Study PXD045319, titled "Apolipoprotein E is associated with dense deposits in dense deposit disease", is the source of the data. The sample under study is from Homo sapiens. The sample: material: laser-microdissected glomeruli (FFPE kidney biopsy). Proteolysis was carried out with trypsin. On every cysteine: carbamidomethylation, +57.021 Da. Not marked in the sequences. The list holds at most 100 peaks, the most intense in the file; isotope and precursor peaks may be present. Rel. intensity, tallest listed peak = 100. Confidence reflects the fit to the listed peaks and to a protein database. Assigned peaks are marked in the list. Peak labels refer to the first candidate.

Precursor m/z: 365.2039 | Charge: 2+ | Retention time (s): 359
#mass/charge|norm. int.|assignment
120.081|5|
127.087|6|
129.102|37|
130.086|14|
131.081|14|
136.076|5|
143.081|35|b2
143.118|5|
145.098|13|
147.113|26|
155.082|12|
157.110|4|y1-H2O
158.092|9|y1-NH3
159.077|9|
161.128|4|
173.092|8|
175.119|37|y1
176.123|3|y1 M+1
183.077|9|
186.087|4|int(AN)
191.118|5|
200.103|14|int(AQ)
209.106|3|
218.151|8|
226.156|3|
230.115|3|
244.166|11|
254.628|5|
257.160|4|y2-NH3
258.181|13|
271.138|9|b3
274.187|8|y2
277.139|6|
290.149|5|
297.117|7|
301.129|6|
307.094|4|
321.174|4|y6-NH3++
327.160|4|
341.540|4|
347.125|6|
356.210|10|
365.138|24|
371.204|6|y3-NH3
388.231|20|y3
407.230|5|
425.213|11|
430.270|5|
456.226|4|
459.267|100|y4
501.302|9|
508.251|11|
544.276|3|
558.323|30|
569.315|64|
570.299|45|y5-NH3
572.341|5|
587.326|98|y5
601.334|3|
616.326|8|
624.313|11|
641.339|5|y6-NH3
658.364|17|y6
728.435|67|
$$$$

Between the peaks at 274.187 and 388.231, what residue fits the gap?
The peaks are 114.044 apart, matching asparagine (N) with residue mass 114.043.

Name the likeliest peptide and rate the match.
1. AAQANVR: 0.99

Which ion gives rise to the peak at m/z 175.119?
m/z 175.119: y1, the last residue (R), charge 1+.

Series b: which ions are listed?
b2 and b3.

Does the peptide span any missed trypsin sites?
Missed sites: 0.